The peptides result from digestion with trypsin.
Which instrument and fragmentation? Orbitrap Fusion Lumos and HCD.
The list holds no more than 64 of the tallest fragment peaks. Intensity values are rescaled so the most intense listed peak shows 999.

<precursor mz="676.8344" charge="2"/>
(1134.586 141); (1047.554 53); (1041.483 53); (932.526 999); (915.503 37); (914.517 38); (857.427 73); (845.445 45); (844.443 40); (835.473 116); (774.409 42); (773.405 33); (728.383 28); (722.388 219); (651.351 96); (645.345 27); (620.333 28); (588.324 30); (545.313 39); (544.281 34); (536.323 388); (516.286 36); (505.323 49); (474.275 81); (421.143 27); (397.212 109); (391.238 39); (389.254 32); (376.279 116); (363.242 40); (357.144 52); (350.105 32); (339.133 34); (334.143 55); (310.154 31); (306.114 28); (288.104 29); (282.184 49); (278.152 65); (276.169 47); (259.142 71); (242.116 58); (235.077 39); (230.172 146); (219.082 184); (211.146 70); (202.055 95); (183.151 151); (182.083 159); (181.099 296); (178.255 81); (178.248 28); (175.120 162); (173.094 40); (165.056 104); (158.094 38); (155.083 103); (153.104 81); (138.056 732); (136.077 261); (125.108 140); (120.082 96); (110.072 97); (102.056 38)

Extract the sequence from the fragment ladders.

Converting the precursor at m/z 676.8344 (2+) to neutral mass gives 1351.654 Da.

y series read C-terminus first; origin at water plus a proton (19.018):
y1 175.120: +156.102 = R
y2 276.169: +101.049 = T
y3 389.254: +113.085 = L/I
y4 536.323: +147.069 = F
y5 651.351: +115.028 = D
y6 722.388: +71.037 = A
y7 835.473: +113.085 = L/I
y8 932.526: +97.053 = P
y9 1047.554: +115.028 = D
y10 1134.586: +87.032 = S
Mass difference, last y ion to MH+: 218.08 = a gap consistent with A + M(+15.99), or M + S

b ions: N-terminus first, starting mass one proton (1.007):
b2 219.082: +218.075 = a gap consistent with A + M(+15.99), or M + S
b3 306.114: +87.032 = S
b4 421.143: +115.029 = D

What the steps support is <gap 218.075>SDPLADFLTR; they leave the rest open. I and L are not distinguished.

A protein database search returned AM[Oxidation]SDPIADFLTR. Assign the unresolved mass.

AM[Oxidation] weighs 218.073, for the gap of 218.075.
Calculated mass 1351.644 Da; observed 1351.654 Da.

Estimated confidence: 99%
Annotation:
- y1, 175.120
- y2, 276.169
- y3, 389.254
- y4, 536.323
- y5, 651.351
- y6, 722.388
- y7, 835.473
- y8, 932.526
- y9, 1047.554
- y10, 1134.586
- b2, 219.082
- b3, 306.114
- b4, 421.143
- y1-NH3, 158.094
- y2-NH3, 259.142
- y8-H2O, 914.517
- y8-NH3, 915.503
- b2-CH4SO, 155.083
- b3-CH4SO, 242.116
- b3-H2O, 288.104
- b4-CH4SO, 357.144
- internal-PI-CO, 183.151
- internal-PI, 211.146
- internal-M[Oxidation]S, 235.077
- internal-PIA, 282.184
- internal-ADF, 334.143
- internal-M[Oxidation]SD, 350.105
- internal-DPIA, 397.212
- internal-PIADF, 544.281
- immonium F, 120.082